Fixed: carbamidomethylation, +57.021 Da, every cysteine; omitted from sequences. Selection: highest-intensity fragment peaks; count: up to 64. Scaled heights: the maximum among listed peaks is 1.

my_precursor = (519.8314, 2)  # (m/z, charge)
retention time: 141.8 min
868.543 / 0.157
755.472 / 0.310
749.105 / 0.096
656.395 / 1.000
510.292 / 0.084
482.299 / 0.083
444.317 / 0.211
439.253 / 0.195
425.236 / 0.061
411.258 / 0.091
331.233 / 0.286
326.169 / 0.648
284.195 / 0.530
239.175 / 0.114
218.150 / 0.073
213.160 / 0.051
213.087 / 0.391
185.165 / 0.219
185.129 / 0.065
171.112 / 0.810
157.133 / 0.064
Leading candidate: no confident match
Measured neutral mass: 1037.648 Da

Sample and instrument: Experimental condition: organism: Trichodesmium; material: colonies of mixed morphology; setting: open ocean surface, subtropical Atlantic; extract: SDS protein extract, tryptic digest. The sample was digested using trypsin. Spectra from Q Exactive HF.